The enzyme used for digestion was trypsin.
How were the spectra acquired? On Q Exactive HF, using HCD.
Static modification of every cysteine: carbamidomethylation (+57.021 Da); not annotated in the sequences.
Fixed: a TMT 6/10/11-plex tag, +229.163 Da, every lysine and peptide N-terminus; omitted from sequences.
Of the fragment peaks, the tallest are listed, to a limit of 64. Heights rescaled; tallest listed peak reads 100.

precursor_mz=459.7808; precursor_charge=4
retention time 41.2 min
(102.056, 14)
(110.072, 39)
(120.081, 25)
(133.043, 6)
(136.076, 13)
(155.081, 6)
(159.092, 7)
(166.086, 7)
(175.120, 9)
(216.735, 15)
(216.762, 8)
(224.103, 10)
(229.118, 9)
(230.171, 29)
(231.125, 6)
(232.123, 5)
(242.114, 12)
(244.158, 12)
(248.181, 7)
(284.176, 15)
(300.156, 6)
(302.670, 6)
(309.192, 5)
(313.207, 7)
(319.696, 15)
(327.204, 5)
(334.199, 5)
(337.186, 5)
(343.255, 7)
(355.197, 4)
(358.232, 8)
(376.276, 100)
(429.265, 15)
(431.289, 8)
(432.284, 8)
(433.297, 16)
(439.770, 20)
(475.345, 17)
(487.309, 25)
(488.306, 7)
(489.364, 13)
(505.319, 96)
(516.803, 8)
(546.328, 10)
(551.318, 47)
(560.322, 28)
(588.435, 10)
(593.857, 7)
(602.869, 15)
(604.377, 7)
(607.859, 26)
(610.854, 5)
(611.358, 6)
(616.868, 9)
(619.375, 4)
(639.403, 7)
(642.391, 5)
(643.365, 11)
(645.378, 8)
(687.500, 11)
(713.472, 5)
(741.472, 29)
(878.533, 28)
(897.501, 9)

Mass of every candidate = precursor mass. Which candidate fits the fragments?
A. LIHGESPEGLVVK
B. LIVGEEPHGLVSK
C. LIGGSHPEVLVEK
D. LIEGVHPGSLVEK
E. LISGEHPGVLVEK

D fits best. b and y ions that find a matching peak: 5 for A, 3 for B, 6 for C, 10 for D and 6 for E.

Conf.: high
Ions assigned: 102.056 (immonium E), 110.072 (immonium H), 155.081 (int. PG), 224.103 (int. PGS-H2O), 229.118 (int. VE), 230.171 (tag ion), 242.114 (int. PGS), 244.158 (y2-H2O(2+)), 300.156 (int. IEG), 343.255 (b1), 355.197 (int. PGSL), 376.276 (y1), 439.770 (b6(2+)), 487.309 (y2-H2O), 505.319 (y2), 516.803 (b8(2+)), 551.318 (b9-H2O(2+)), 560.322 (b9(2+)), 604.377 (y3), 607.859 (b10-H2O(2+)), 616.868 (b10(2+)), 713.472 (a5), 741.472 (b5), 878.533 (b6)